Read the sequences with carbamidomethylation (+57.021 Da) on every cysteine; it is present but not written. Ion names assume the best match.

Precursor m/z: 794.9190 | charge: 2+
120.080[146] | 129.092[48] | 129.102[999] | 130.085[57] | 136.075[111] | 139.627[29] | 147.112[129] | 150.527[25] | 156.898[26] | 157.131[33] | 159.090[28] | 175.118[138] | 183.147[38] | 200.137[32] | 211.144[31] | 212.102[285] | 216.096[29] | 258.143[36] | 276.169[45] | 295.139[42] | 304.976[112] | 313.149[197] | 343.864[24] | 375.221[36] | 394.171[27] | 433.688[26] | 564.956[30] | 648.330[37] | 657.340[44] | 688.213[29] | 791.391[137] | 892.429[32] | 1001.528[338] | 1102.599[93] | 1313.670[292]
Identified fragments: 147.112 = y1 +K, 375.221 = y3 +VE, 791.391 = y7, 1001.528 = y9 +PI, 276.169 = b2 +FK, 657.340 = b12(2+), 129.102 = y1-H2O, 130.085 = y1-NH3, 258.143 = y2-H2O, 648.330 = y12-H2O(2+), 295.139 = internal PNT-H2O, 313.149 = internal PNT, 120.080 = immonium F
Suggested sequence: FKPNTPIGMLDVEK
Assignment confidence: 99%
Also possible: none close
Chemical formula: C72H117N17O21S
Matched intensity: 60%
Cleavages seen: 6 of 13
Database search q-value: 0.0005
From protein: Cordon-bleu protein-like 1 (Cobll1, Q3UMF0)
Measured neutral mass: 1587.823 Da

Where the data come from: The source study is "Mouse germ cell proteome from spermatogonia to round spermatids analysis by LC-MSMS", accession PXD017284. Sample source (organism): Mus musculus. Experimental condition: material: male germ cells; fraction: fraction 3. Proteolytic enzyme: trypsin. Note that the data were acquired on Q Exactive HF with HCD fragmentation.